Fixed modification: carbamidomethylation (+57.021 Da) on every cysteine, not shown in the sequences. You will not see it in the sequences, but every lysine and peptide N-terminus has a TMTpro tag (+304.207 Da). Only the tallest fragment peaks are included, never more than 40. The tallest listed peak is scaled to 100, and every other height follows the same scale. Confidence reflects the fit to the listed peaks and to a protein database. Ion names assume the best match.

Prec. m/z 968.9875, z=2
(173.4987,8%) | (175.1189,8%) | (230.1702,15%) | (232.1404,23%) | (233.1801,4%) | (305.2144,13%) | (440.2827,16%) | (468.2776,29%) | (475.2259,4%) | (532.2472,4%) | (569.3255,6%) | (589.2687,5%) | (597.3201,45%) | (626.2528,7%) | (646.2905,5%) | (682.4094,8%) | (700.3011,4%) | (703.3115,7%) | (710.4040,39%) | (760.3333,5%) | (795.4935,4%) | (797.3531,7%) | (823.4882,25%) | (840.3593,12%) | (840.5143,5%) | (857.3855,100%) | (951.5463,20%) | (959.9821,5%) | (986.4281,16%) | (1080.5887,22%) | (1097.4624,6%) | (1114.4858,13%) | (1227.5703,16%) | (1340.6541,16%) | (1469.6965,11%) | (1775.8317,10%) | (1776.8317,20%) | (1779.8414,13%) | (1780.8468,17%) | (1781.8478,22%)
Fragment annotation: y1 +R (175.12), y2 +G (232.14), y5 +GGE (475.23), y6 +G (532.25), y7 +G (589.27), y8 +G (646.29), y9 +G (703.31), y10 +G (760.33), y11 +P (857.39), y12 +E (986.43), y13 +Q (1114.49), y14 +L (1227.57), y15 +L (1340.65), y16 +E (1469.70), b1 +Y (468.28), b2 +E (597.32), b3 +L (710.40), b4 +L (823.49), b5 +Q (951.55), b6 +E (1080.59), y11-NH3 (840.36), y13-NH3 (1097.46), a1 (440.28), a2 (569.33), a3 (682.41), a4 (795.49), prec-H2O++ (959.98), cleaved tag (305.21)
Hits: {"YELLQEPGGGGGGGEGR": "secure, 99%"}
PTMs: only the fixed ones | Molecular formula: C76[13C]7H130N22[15N]2O29 | Calculated mass: 1935.9611 Da | Precursor error: -0.3 ppm | Cleavages seen: 14 of 16 | From protein: Protocadherin 7 (Pcdh7, A0A8I6AB03) | Measured neutral mass: 1935.960 Da | Order taken from the database: G13-E15

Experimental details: This one is from Rattus norvegicus. Conditions of this sample: material: whole brain. Enzymatic digestion was performed using trypsin. Acquired on Orbitrap Fusion with HCD.